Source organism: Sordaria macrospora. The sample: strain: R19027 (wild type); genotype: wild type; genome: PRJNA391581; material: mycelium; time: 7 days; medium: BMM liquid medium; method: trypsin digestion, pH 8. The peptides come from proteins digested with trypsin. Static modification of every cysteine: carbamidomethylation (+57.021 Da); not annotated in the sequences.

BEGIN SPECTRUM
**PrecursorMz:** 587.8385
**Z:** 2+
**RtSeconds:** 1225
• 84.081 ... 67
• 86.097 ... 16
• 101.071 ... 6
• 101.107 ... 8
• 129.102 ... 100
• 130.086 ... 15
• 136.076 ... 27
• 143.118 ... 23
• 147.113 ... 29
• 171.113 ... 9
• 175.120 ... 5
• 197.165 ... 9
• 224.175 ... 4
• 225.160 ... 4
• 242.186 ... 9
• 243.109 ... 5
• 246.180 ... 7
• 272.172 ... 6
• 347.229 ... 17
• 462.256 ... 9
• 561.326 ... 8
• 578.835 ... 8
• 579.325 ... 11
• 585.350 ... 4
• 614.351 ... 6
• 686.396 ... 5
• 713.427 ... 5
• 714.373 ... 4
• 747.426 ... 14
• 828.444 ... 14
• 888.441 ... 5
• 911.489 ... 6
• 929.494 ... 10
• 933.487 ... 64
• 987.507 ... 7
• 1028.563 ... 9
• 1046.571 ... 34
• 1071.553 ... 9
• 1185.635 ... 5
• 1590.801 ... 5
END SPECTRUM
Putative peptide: KLGESVVDTVK
Conf.: 99%
Monoisotopic mass: 1173.6605 Da | Precursor error: +1.7 ppm | Explained intensity: 82% | Measured neutral mass: 1173.662 Da | Order taken from the database: G3-E4, S5-V6
Interpreted peaks:
129.102	y1-H2O
84.081	imm(K-NH3)
933.487	y9
1046.571	y10
147.113	y1
143.118	internal LG-CO
347.229	y3
86.097	imm(L/I)
130.086	y1-NH3
747.426	y7
828.444	b8
579.325	precursor-NH3 2+
929.494	b9
1028.563	b10
462.256	y4
171.113	internal LG
242.186	b2
561.326	y5
101.107	a1
578.835	precursor-H2O 2+
246.180	y2
614.351	b6
911.489	b9-H2O
225.160	b2-NH3
224.175	b2-H2O